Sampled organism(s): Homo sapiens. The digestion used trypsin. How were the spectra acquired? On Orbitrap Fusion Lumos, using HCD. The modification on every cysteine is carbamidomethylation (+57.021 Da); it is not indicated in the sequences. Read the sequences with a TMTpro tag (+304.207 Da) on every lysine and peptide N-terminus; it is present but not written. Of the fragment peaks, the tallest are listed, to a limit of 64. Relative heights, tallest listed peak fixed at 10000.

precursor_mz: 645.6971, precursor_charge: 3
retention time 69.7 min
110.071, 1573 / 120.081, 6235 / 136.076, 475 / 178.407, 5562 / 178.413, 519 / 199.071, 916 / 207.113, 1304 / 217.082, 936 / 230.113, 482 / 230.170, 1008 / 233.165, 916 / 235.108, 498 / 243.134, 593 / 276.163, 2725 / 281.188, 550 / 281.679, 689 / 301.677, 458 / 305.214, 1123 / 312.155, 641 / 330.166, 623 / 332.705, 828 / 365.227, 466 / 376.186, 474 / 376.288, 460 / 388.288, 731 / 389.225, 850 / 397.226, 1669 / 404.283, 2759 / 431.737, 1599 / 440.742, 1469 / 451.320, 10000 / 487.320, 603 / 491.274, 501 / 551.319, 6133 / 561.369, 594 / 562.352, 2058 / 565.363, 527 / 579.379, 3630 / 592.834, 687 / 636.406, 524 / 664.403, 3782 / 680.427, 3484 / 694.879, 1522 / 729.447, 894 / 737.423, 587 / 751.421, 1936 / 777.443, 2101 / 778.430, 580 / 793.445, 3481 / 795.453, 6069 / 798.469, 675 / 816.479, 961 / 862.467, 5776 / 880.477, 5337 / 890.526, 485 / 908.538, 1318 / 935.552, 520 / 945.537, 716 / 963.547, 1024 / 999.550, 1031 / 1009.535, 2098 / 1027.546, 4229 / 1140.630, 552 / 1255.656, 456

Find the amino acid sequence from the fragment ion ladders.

With a charge of 3+, the precursor at m/z 645.6971 amounts to 1934.069 Da as a neutral molecule.

With water plus a proton (19.018) as the starting point, the y ladder from the C-terminus reads:
y1 451.320: +432.302 = K(+304.21)
y2 579.379: +128.059 = Q
y3 680.427: +101.048 = T
y4 795.453: +115.026 = D
y5 908.538: +113.085 = L/I
From the last y ion to the whole peptide (MH+): 1026.54 = a gap of unknown composition

In the b series, reading runs from the N-terminus and begins at a proton (1.007):
b1 404.283: +403.276 = V with the terminal +304.21
b2 551.319: +147.036 = M(+15.99)
b3 664.403: +113.084 = L/I
b4 793.445: +129.042 = E
b5 880.477: +87.032 = S
b6 1027.546: +147.069 = F
b7 1140.630: +113.084 = L/I
b8 1255.656: +115.026 = D
From: last b ion; to: whole peptide (MH+ - H2O); difference: 661.41 = a gap of unknown composition

The matching sequence is VM[Oxidation]LESFIDTQK, which has a calculated mass of 1934.068 Da. The mass differences alone cannot distinguish L from I.

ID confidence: 0.99
Fragment assignments:
y1: 451.32
y2: 579.38
y3: 680.43
y4: 795.45
y5: 908.54
b1: 404.28
b2: 551.32
b3: 664.40
b4: 793.45
b5: 880.48
b6: 1027.55
b7: 1140.63
b8: 1255.66
y2-H2O: 561.37
y2-NH3: 562.35
y2-NH3^2: 281.68
y4-H2O: 777.44
y4-NH3: 778.43
y4-H2O^2: 389.23
y5-H2O: 890.53
b2-CH4SO: 487.32
b4-CH4SO: 729.45
b5-CH4SO: 816.48
b5-H2O: 862.47
b6-CH4SO: 963.55
b6-H2O: 1009.54
a1: 376.29
a3: 636.41
a6: 999.55
int ES-H2O: 199.07
int SF-CO: 207.11
int ES: 217.08
int TQ: 230.11
int SF: 235.11
int LE: 243.13
int LES-H2O: 312.16
int LES: 330.17
int FID: 376.19
immonium F: 120.08
whole tag: 305.21